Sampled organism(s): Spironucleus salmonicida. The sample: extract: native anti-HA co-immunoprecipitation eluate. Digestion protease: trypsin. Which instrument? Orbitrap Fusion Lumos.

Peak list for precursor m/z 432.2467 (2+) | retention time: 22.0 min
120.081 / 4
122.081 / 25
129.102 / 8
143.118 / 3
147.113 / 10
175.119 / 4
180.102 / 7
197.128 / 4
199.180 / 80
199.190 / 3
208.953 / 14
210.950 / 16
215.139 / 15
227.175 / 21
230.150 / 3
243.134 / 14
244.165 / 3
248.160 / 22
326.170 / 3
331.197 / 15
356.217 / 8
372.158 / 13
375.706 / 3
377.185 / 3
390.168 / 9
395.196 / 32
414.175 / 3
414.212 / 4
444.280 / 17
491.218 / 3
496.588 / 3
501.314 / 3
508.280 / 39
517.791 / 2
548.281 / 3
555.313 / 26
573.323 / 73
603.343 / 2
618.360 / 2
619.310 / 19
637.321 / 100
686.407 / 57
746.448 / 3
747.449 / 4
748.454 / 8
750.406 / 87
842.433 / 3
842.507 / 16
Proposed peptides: {"ILELM[Oxidation]TK": "near certain, 99%"}
PTMs: oxidation on M5
Chemical formula: C38H70N8O12S
Theoretical neutral mass: 862.4834 Da
Error: -5.3 ppm
Intensity explained: 79%
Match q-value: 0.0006
Observed mass: 862.479 Da
Annotation: 147.113 is y1 | 248.160 is y2 | 395.196 is y3 | 508.280 is y4 | 637.321 is y5 | 750.406 is y6 | 375.706 is y6^2+ | 227.175 is b2 | 356.217 is b3 | 129.102 is y1-H2O | 230.150 is y2-H2O | 331.197 is y3-CH4SO | 377.185 is y3-H2O | 444.280 is y4-CH4SO | 573.323 is y5-CH4SO | 619.310 is y5-H2O | 686.407 is y6-CH4SO | 199.180 is a2 | 215.139 is internal LE-CO | 243.134 is internal LE | 372.158 is internal ELM[Oxidation]-H2O | 390.168 is internal ELM[Oxidation] | 491.218 is internal ELM[Oxidation]T